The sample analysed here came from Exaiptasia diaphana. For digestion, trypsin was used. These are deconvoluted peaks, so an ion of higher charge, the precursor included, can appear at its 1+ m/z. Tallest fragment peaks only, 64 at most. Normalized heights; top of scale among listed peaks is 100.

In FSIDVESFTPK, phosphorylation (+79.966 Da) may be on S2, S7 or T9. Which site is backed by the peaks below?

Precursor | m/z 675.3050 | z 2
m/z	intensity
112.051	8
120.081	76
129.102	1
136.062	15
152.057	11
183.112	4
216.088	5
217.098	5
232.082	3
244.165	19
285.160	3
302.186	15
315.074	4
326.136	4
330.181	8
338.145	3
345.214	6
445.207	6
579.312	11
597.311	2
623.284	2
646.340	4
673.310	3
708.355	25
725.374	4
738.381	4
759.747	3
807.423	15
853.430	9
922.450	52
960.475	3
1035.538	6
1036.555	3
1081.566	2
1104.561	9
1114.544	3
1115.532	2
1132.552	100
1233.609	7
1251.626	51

The modification is on S2: FS[+79.9663]IDVESFTPK. Putting the modification on S2 matches y6 at 708.355, y7 at 807.423 and y8 at 922.450; putting it on S7 does not. Modification at S2 explains y6 at 708.355, y7 at 807.423 and y8 at 922.450; modification at T9 does not.

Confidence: confident
Assignments: imm(F) 120.081, y1-H2O 129.102, b2-H3PO4 217.098, y2 244.165, b2 315.074, b3-H3PO4 330.181, y3 345.214, b4-H3PO4 445.207, y5 579.312, y6 708.355, y7 807.423, y8 922.450, y9 1035.538, y10-H3PO4 1104.561